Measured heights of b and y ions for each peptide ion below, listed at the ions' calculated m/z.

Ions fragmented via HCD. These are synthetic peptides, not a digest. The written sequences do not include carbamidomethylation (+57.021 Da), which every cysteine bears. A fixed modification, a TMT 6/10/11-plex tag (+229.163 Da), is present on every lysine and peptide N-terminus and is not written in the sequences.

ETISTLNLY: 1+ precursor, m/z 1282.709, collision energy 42
359.21 / 85 b1
460.26 / 100 b2
573.34 / 36 b3
660.38 / 41 b4
761.42 / 13 b5
874.51 / 3 b6
988.55 / 2 b7

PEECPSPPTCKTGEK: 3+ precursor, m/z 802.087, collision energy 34
376.28 / 25 y1
456.27 / 22 b2
505.32 / 3 y2
510.83 / 7 y5^2+
562.34 / 14 y3
585.31 / 30 b3
590.84 / 9 y6^2+
641.37 / 5 y7^2+
663.39 / 22 y4
689.89 / 8 y8^2+
738.42 / 100 y9^2+
745.34 / 44 b4
781.93 / 7 y10^2+
830.46 / 43 y11^2+
871.44 / 13 b11^2+
910.48 / 24 y12^2+
921.96 / 8 b12^2+
929.42 / 39 b6
975.00 / 14 y13^2+
1014.99 / 8 b14^2+
1020.65 / 4 y5
1039.52 / 3 y14^2+
1281.72 / 3 y7
1378.78 / 7 y8
1475.83 / 4 y9

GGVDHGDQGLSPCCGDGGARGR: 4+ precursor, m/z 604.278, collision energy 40
175.12 / 29 y1
232.14 / 12 y2
287.16 / 47 y6^2+
344.21 / 9 b2
348.19 / 25 b5^2+
376.70 / 15 b6^2+
434.21 / 36 b7^2+
443.28 / 10 b3
453.20 / 8 y9^2+
498.24 / 18 b8^2+
526.75 / 31 b9^2+
533.22 / 7 y10^2+
558.31 / 100 b4
573.32 / 33 y6
581.75 / 23 y11^2+
583.29 / 6 b10^2+
625.26 / 23 y12^2+
681.80 / 6 y13^2+
695.37 / 10 b5
710.31 / 23 y14^2+
774.34 / 12 y15^2+
860.37 / 15 y17^2+

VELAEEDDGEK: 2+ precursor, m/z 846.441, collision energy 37
329.24 / 50 b1
376.28 / 48 y1
458.28 / 100 b2
505.32 / 8 y2
562.34 / 98 y3
571.37 / 48 b3
642.40 / 38 b4
677.37 / 39 y4
771.45 / 29 b5
792.39 / 18 y5
900.49 / 14 b6
921.44 / 16 y6
1015.51 / 24 b7
1050.48 / 14 y7
1121.52 / 22 y8
1130.54 / 34 b8
1187.56 / 5 b9
1234.60 / 13 y9
1316.61 / 10 b10
1363.64 / 14 y10

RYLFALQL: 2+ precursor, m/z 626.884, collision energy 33
132.10 / 4 y1
260.16 / 12 y2
373.24 / 2 y3
386.27 / 4 b1
405.25 / 7 b4^2+
440.77 / 21 b5^2+
497.31 / 40 b6^2+
561.34 / 100 b7^2+
662.42 / 2 b3
809.49 / 6 b4
880.52 / 18 b5
993.61 / 29 b6
1121.67 / 4 b7

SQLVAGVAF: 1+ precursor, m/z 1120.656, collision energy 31
317.20 / 9 b1
445.26 / 39 b2
558.34 / 85 b3
657.41 / 100 b4
728.45 / 62 b5
785.47 / 89 b6
884.54 / 69 b7
955.58 / 34 b8

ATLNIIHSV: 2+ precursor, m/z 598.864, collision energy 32
205.12 / 5 y2
301.21 / 4 b1
342.18 / 67 y3
402.26 / 4 b2
455.26 / 6 y4
496.81 / 57 b7^2+
515.34 / 8 b3
540.32 / 35 b8^2+
568.35 / 1 y5
629.38 / 67 b4
742.47 / 95 b5
855.55 / 100 b6

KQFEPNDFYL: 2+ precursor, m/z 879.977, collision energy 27
295.17 / 5 y2
544.83 / 2 b5^2+
587.43 / 3 b1
601.85 / 6 b6^2+
659.36 / 100 b7^2+
715.49 / 2 b2
732.90 / 69 b8^2+
768.36 / 12 y6
814.43 / 70 b9^2+
862.56 / 3 b3
991.60 / 14 b4
1317.72 / 1 b7
1464.79 / 1 b8

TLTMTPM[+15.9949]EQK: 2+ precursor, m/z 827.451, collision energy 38
331.22 / 85 b1
376.28 / 60 y1
439.24 / 5 y5^2+
444.30 / 65 b2
504.33 / 50 y2
545.35 / 90 b3
633.38 / 25 y3
676.39 / 75 b4
777.44 / 100 b5
877.47 / 20 y5
978.51 / 5 y6

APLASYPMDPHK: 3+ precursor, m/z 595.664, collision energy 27
257.17 / 15 y2^2+
301.21 / 6 b1
305.70 / 100 y3^2+
363.21 / 7 y4^2+
376.28 / 13 y1
428.73 / 1 y5^2+
477.26 / 37 y6^2+
511.34 / 3 b3
513.33 / 8 y2
558.79 / 4 y7^2+
582.38 / 7 b4
602.31 / 1 y8^2+
610.39 / 31 y3
669.41 / 16 b5
705.36 / 1 b11^2+
725.41 / 5 y4
742.89 / 3 y11^2+
832.48 / 22 b6
856.45 / 2 y5
953.51 / 6 y6
1060.57 / 2 b8
1175.60 / 16 b9

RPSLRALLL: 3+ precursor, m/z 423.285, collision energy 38
132.10 / 100 y1
193.64 / 60 b1^2+
245.19 / 32 y2
285.68 / 8 b3^2+
342.22 / 36 b4^2+
420.27 / 28 b5^2+
441.79 / 20 y8^2+
455.79 / 24 b6^2+
512.33 / 40 b7^2+
568.88 / 8 b8^2+
570.36 / 8 b3
698.49 / 4 y6
785.52 / 12 y7
882.58 / 48 y8

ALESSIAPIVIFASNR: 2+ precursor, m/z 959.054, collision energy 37
175.12 / 27 y1
289.16 / 6 y2
301.21 / 85 b1
376.19 / 8 y3
414.29 / 50 b2
447.23 / 11 y4
543.33 / 63 b3
594.30 / 18 y5
630.37 / 31 b4
707.38 / 14 y6
717.40 / 64 b5
806.45 / 10 y7
830.48 / 50 b6
901.52 / 100 b7
919.54 / 4 y8
998.57 / 6 b8
1016.59 / 65 y9
1087.63 / 49 y10
1111.66 / 17 b9
1200.71 / 19 y11
1210.72 / 16 b10
1287.74 / 21 y12
1323.81 / 6 b11
1374.77 / 43 y13
1470.88 / 2 b12
1503.82 / 28 y14
1541.91 / 1 b13
1616.90 / 24 y15

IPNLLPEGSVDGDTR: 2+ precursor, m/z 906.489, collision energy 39
175.12 / 7 y1
276.17 / 100 y2
343.25 / 66 b1
440.31 / 1 b2
448.22 / 34 y4
554.35 / 7 b3
563.24 / 3 y5
667.43 / 12 b4
780.52 / 11 b5
806.36 / 8 y8
1032.46 / 17 y10
1145.54 / 3 y11
1258.63 / 2 y12
1469.72 / 18 y14
1536.81 / 1 b13